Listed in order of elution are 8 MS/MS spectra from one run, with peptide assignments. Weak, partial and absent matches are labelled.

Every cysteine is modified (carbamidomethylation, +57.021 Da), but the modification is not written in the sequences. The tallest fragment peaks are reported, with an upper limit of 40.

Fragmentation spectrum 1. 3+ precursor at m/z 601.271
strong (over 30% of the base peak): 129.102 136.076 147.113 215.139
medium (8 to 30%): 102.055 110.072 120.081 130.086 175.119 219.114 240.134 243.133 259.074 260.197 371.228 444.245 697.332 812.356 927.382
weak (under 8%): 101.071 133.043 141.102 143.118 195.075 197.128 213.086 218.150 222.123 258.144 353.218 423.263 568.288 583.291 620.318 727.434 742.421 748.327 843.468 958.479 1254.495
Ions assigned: y1+ = 147.113, y2+ = 260.197, y3+ = 423.263, y4+ = 583.291, y5+ = 697.332, y6+ = 812.356, y7+ = 927.382, b2+ = 243.133, b3+ = 371.228, y1-H2O+ = 129.102, y1-NH3+ = 130.086, y10-CH4SO+ = 1254.495, b3-H2O+ = 353.218, a2+ = 215.139, internal-EK-H2O = 240.134, internal-EK = 258.144, immonium E = 102.055, immonium C(cam) = 133.043, immonium Y = 136.076
Shortlist:
- IEKIEDM(ox)DDNCYLK (0.99)

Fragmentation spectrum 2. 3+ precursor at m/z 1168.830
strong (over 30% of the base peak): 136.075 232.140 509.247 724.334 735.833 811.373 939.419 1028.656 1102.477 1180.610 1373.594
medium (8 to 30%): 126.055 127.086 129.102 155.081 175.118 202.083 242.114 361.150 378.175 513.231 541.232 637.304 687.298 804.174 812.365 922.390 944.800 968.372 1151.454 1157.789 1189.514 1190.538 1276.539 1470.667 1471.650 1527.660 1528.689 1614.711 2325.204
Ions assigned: y1+ = 175.118, y2+ = 232.140, y5+ = 509.247, y6+ = 637.304, y7+ = 724.334, y8+ = 811.373, y9+ = 939.419, y10+ = 1102.477, y11+ = 1189.514, y12+ = 1276.539, y13+ = 1373.594, y13++ = 687.298, y14+ = 1470.667, y14++ = 735.833, y15+ = 1527.660, y16+ = 1614.711, y3-NH3+ = 378.175, y9-NH3+ = 922.390, b9-NH3+ = 968.372, internal-PG-CO = 127.086, internal-PG = 155.081, internal-SN = 202.083, internal-SPG = 242.114, internal-PGSGQN = 541.232, immonium Y = 136.075
Shortlist:
- QGGYSQSNYNSPGSGQNYSGPPSSYQSSQGGYGR isolated at M+1 (0.80)
- another sequence or form (0.20)

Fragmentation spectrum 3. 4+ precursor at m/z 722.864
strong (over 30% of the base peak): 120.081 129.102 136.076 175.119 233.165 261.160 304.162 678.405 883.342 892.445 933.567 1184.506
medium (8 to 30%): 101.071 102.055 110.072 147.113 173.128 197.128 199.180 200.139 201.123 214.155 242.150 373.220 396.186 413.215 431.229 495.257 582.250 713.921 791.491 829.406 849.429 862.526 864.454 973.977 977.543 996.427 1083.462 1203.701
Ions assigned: y1+ = 175.119, y3+ = 373.220, y7+ = 864.454, y8+ = 977.543, y15++ = 892.445, y16++ = 973.977, b2+ = 200.139, b9+ = 829.406, immonium E = 102.055, immonium Y = 136.076
Shortlist:
- AKASLN(deam)GADIYSGCCTLKIEYAKPTR (0.90)

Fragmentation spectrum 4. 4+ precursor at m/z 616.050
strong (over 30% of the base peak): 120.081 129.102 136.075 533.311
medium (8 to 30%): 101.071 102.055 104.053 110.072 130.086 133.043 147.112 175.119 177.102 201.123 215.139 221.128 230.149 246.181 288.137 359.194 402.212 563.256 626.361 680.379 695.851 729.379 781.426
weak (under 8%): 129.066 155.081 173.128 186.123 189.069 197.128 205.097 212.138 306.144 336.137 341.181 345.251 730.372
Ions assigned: y1+ = 147.112, y2+ = 246.181, y3+ = 345.251, y3++ = 173.128, y5+ = 533.311, y6+ = 680.379, y7+ = 781.426, b2+ = 230.149, b3+ = 359.194, b6+ = 729.379, b11++ = 695.851, y1-H2O+ = 129.102, y1-NH3+ = 130.086, b2-H2O+ = 212.138, b3-H2O+ = 341.181, internal-FG-CO = 177.102, internal-GM = 189.069, internal-FG = 205.097, internal-GMV = 288.137, internal-TFG = 306.144, internal-FGM = 336.137, internal-YRQD = 563.256, immonium Q = 101.071, immonium E = 102.055, immonium M = 104.053, immonium F = 120.081, immonium C(cam) = 133.043, immonium Y = 136.075
Shortlist:
- TKEIEQVYRQDCETFGMVVK isolated at M+1 (0.60)
- TKEIEQVYRQ(deam)DCETFGMVVK (0.20)
- TKEIEQ(deam)VYRQDCETFGMVVK (0.10)

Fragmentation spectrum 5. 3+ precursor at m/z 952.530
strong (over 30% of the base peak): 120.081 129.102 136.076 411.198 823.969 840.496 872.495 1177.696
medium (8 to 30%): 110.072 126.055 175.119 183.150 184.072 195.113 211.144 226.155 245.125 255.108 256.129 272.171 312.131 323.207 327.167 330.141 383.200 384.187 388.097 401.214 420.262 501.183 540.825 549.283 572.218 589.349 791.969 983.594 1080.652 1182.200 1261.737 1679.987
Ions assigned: y1+ = 175.119, y2+ = 272.171, y9+ = 983.594, y10++ = 540.825, y11+ = 1177.696, y11++ = 589.349, y15++ = 823.969, y16++ = 872.495, b5+ = 330.141, y15-CH4SO++ = 791.969, y16-CH4SO+ = 1679.987, y16-CH4SO++ = 840.496, b3-H2O+ = 184.072, b4-H2O+ = 255.108, b5-H2O+ = 312.131, b6-H2O+ = 411.198, internal-PL-CO = 183.150, internal-PP = 195.113, internal-PL = 211.144, internal-PK = 226.155, internal-PPK = 323.207, internal-PPPK = 420.262
Shortlist:
- GSGAGVGTTLTPLPPPKM(ox)PPPTILSTVPR (0.90)

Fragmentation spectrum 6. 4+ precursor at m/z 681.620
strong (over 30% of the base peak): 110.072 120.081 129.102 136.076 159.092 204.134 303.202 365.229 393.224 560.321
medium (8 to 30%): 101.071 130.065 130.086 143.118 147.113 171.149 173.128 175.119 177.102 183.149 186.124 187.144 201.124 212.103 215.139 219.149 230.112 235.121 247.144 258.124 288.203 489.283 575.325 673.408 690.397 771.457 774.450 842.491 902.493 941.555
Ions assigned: y1+ = 147.113, y2+ = 204.134, y3+ = 303.202, y4+ = 489.283, y5+ = 560.321, y6+ = 673.408, y7+ = 774.450, b4+ = 393.224, b8+ = 771.457, b9+ = 842.491, b10+ = 941.555, b14++ = 690.397, y1-H2O+ = 129.102, y1-NH3+ = 130.086, y2-H2O+ = 186.124, a4+ = 365.229, internal-LS-CO = 173.128, internal-TI-CO = 187.144, internal-LS = 201.124, internal-TQ-H2O = 212.103, internal-TI = 215.139, internal-TQ = 230.112, internal-HP = 235.121, internal-AW = 258.124, immonium Q = 101.071, immonium H = 110.072, immonium W = 159.092
Shortlist:
- AALHPPALAVLSHTPDGATQTIAWVGK isolated at M+1 (0.45)
- AALHPPALAVLSHTPDGATQ(deam)TIAWVGK (0.45)
Deamidation and a 13C precursor both add about 1 Da.

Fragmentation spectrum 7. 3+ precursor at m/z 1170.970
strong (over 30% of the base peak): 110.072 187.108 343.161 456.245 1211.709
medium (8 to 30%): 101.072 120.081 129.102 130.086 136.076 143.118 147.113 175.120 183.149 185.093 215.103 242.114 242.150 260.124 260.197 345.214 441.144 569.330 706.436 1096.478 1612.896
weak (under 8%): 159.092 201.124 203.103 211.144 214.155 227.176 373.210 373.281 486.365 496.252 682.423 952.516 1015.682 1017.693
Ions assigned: y1+ = 147.113, y2+ = 260.197, y3+ = 373.281, y4+ = 486.365, y11+ = 1211.709, b2+ = 215.103, b3+ = 343.161, b4+ = 456.245, b5+ = 569.330, y1-H2O+ = 129.102, y1-NH3+ = 130.086, a2+ = 187.108, internal-QI-CO = 214.155, internal-II = 227.176, internal-QI = 242.150, internal-PNGNI = 496.252, immonium Q = 101.072, immonium H = 110.072
Shortlist:
- DVQIILESCHNQNILGTILHPNGNITELLLK isolated at M+1 (0.90)

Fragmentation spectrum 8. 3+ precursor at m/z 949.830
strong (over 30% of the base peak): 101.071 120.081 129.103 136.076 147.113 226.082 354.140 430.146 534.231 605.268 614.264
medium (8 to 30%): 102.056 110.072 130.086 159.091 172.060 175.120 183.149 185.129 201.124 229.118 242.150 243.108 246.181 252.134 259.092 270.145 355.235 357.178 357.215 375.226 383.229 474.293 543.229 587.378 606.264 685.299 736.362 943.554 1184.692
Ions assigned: y1+ = 147.113, y2+ = 246.181, y3+ = 375.226, y4+ = 474.293, y5+ = 587.378, y8+ = 943.554, y11+ = 1184.692, b2+ = 226.082, b3+ = 354.140, b7+ = 736.362, y1-H2O+ = 129.103, y1-NH3+ = 130.086, y3-H2O+ = 357.215, b5-H2O+ = 534.231, b6-H2O+ = 605.268, internal-GAI = 242.150, internal-PTA-H2O = 252.134, internal-PTA = 270.145, internal-IIQ = 355.235, internal-QVE = 357.178, internal-PTAI = 383.229, immonium Q = 101.071, immonium E = 102.056
Shortlist:
- (pyro)-QNQPTAIIQVEDQNTGAIENIIVEVK (0.90)

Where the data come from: The analysed material came from Homo sapiens. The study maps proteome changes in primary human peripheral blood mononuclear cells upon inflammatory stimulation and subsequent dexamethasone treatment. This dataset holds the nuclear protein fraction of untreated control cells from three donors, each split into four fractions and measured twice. Proteins were digested with trypsin. Fragmented using HCD.